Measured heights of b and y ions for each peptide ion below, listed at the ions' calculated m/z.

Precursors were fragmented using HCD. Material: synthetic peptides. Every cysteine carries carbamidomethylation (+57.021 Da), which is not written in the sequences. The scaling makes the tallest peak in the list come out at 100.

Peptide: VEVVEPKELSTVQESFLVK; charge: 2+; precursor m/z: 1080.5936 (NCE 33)
147.113|12.0 y(1), 229.118|88.0 b(2), 246.181|18.0 y(2), 328.187|100.0 b(3), 359.265|12.0 y(3), 427.255|25.0 b(4),
506.334|8.0 y(4), 556.298|18.0 b(5), 593.366|14.0 y(5), 606.330|1.0 b(11) 2+, 655.864|1.0 b(12) 2+, 719.893|7.0 b(13) 2+,
722.408|7.0 y(6), 754.422|6.0 y(13) 2+, 784.414|5.0 b(14) 2+, 802.948|40.0 y(14) 2+, 827.930|3.0 b(15) 2+, 850.467|14.0 y(7),
867.470|4.0 y(15) 2+, 910.488|6.0 b(8), 917.004|5.0 y(16) 2+, 949.535|8.0 y(8), 966.538|8.0 y(17) 2+, 1023.572|6.0 b(9),
1031.059|1.0 y(18) 2+, 1050.583|10.0 y(9), 1110.604|3.0 b(10), 1137.615|19.0 y(10), 1211.652|6.0 b(11), 1250.699|14.0 y(11),
1310.720|10.0 b(12), 1379.742|13.0 y(12), 1438.779|3.0 b(13), 1507.837|4.0 y(13), 1604.889|27.0 y(14), 1733.932|4.0 y(15)

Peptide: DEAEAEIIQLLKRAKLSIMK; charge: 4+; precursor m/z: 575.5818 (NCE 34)
147.113|32.0 y(1), 245.077|100.0 b(2), 278.153|8.0 y(2), 316.114|14.0 b(3), 478.269|5.0 y(4), 514.669|8.0 y(13) 3+,
537.844|6.0 y(9) 2+, 552.364|22.0 y(14) 3+, 591.353|5.0 y(5), 594.386|11.0 y(10) 2+, 595.378|14.0 y(15) 3+, 619.057|41.0 y(16) 3+,
650.929|23.0 y(11) 2+, 662.071|20.0 y(17) 3+, 685.750|34.0 y(18) 3+, 714.958|60.0 y(12) 2+, 771.500|85.0 y(13) 2+, 828.042|47.0 y(14) 2+,
892.563|39.0 y(15) 2+, 928.082|51.0 y(16) 2+, 955.041|7.0 b(17) 2+, 992.603|6.0 y(17) 2+

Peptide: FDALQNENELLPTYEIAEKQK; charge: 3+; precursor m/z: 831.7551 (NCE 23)
147.113|3.0 y(1), 263.103|41.0 b(2), 275.171|3.0 y(2), 334.140|82.0 b(3), 358.719|1.0 y(6) 2+, 403.266|6.0 y(3),
447.224|24.0 b(4), 504.772|3.0 y(8) 2+, 532.309|4.0 y(4), 555.295|2.0 y(9) 2+, 575.282|16.0 b(5), 603.346|7.0 y(5),
603.822|72.0 y(10) 2+, 660.364|14.0 y(11) 2+, 689.325|4.0 b(6), 716.430|7.0 y(6), 716.906|9.0 y(12) 2+, 781.427|8.0 y(13) 2+,
818.368|4.0 b(7), 838.449|34.0 y(14) 2+, 845.473|6.0 y(7), 902.970|25.0 y(15) 2+, 959.991|100.0 y(16) 2+, 1008.536|5.0 y(8),
1024.021|80.0 y(17) 2+, 1061.453|14.0 b(9), 1080.563|27.0 y(18) 2+, 1109.584|4.0 y(9), 1116.081|19.0 y(19) 2+, 1173.595|9.0 y(20) 2+,
1174.076|10.0 b(20) 2+, 1174.537|14.0 b(10), 1206.636|59.0 y(10), 1287.622|7.0 b(11), 1319.721|7.0 y(11), 1432.805|3.0 y(12)

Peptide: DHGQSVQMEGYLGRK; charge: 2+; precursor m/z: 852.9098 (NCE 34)
147.113|2.0 y(1), 253.093|100.0 b(2), 310.115|33.0 b(3), 360.235|3.0 y(3), 438.173|18.0 b(4), 473.319|3.0 y(4),
525.205|12.0 b(5), 624.274|3.0 b(6), 693.404|23.0 y(6), 752.332|8.0 b(7), 779.857|3.0 b(14) 2+, 795.396|17.0 y(14) 2+,
822.447|10.0 y(7), 953.487|25.0 y(8), 1081.546|25.0 y(9), 1180.614|11.0 y(10), 1267.646|24.0 y(11), 1395.705|8.0 y(12),
1452.726|23.0 y(13)

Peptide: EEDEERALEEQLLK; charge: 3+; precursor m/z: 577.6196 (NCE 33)
147.113|41.0 y(1), 259.092|14.0 b(2), 260.197|40.0 y(2), 373.281|19.0 y(3), 374.119|3.0 b(3), 436.758|1.0 y(7) 2+,
486.717|3.0 b(8) 2+, 501.340|14.0 y(4), 550.327|27.0 y(9) 2+, 551.238|2.0 b(9) 2+, 614.848|60.0 y(10) 2+, 630.382|29.0 y(5),
679.370|39.0 y(11) 2+, 736.883|100.0 y(12) 2+, 759.425|51.0 y(6), 801.404|14.0 y(13) 2+, 859.343|1.0 b(7), 872.509|8.0 y(7),
943.546|4.0 y(8), 972.427|4.0 b(8), 1101.469|3.0 b(9)

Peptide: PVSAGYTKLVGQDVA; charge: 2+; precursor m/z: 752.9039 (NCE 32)
189.123|6.5 y(2), 197.128|100.0 b(2), 284.160|51.6 b(3), 355.198|19.4 b(4), 412.219|12.9 b(5), 547.298|16.1 y(10) 2+,
575.282|19.4 b(6), 658.846|54.8 b(13) 2+, 804.425|12.9 b(8), 829.478|19.4 y(8), 917.509|32.3 b(9), 930.525|25.8 y(9),
1016.578|38.7 b(10), 1150.610|22.6 y(11), 1221.647|12.9 y(12), 1308.679|51.6 y(13), 1316.684|12.9 b(13)

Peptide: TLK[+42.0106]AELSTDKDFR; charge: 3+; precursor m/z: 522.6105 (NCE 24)
215.139|10.0 b(2), 322.187|15.0 y(2), 385.245|5.0 b(3), 434.712|1.0 y(7) 2+, 491.254|4.0 y(8) 2+, 555.775|6.0 y(9) 2+,
565.309|1.0 y(4), 591.293|36.0 y(10) 2+, 622.822|5.0 b(11) 2+, 676.346|100.0 y(11) 2+, 680.336|1.0 y(5), 732.888|6.0 y(12) 2+,
781.384|1.0 y(6), 868.416|2.0 y(7), 981.500|1.0 y(8), 1110.543|1.0 y(9)

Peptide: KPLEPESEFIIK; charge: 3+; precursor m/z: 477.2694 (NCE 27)
147.113|20.0 y(1), 226.155|10.0 b(2), 234.644|4.0 b(4) 2+, 260.197|25.0 y(2), 260.678|7.0 y(4) 2+, 283.171|8.0 b(5) 2+,
339.239|18.0 b(3), 347.692|5.0 b(6) 2+, 368.716|6.0 y(6) 2+, 373.281|12.0 y(3), 391.208|3.0 b(7) 2+, 455.729|1.0 b(8) 2+,
468.282|100.0 b(4), 481.763|32.0 y(8) 2+, 520.349|45.0 y(4), 529.264|2.0 b(9) 2+, 565.334|20.0 b(5), 585.806|1.0 b(10) 2+,
642.348|3.0 b(11) 2+, 649.392|20.0 y(5), 694.377|25.0 b(6), 736.424|87.0 y(6), 781.409|7.0 b(7), 865.467|8.0 y(7),
910.452|6.0 b(8), 962.519|5.0 y(8), 1057.520|4.0 b(9), 1170.604|2.0 b(10)

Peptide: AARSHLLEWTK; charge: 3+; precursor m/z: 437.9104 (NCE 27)
147.113|57.6 y(1), 262.140|45.5 b(5) 2+, 299.183|1.5 b(3), 318.682|47.0 b(6) 2+, 338.687|1.5 y(5) 2+, 375.224|19.7 b(7) 2+,
386.215|3.0 b(4), 395.229|4.5 y(6) 2+, 434.240|21.2 y(3), 439.746|40.9 b(8) 2+, 523.274|100.0 b(5), 532.785|12.1 b(9) 2+,
563.282|36.4 y(4), 583.309|12.1 b(10) 2+, 585.325|3.0 y(9) 2+, 620.844|6.1 y(10) 2+, 636.358|16.7 b(6), 676.366|50.0 y(5),
749.442|4.5 b(7), 789.451|12.1 y(6), 878.484|10.6 b(8)

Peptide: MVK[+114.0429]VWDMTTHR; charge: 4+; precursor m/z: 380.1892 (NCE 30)
156.593|5.0 y(2) 2+, 175.119|39.0 y(1), 207.116|5.0 y(3) 2+, 231.116|16.0 b(2), 237.131|4.0 b(3) 2+, 257.640|11.0 y(4) 2+,
312.178|29.0 y(2), 323.160|13.0 y(5) 2+, 380.674|22.0 y(6) 2+, 413.226|68.0 y(3), 473.254|14.0 b(3), 473.714|16.0 y(7) 2+,
514.273|100.0 y(4), 523.248|5.0 y(8) 2+, 644.317|3.0 y(9) 2+, 645.314|44.0 y(5), 760.341|52.0 y(6), 946.420|18.0 y(7),
1045.488|3.0 y(8)

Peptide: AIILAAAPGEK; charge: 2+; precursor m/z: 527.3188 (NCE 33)
147.113|5.0 y(1), 185.128|62.0 b(2), 276.155|4.0 y(2), 298.213|46.0 b(3), 333.177|5.0 y(3), 378.716|1.0 y(8) 2+,
411.297|6.0 b(4), 430.230|100.0 y(4), 482.334|2.0 b(5), 501.267|24.0 y(5), 553.371|1.0 b(6), 572.304|33.0 y(6),
643.341|82.0 y(7), 756.425|59.0 y(8), 869.509|26.0 y(9)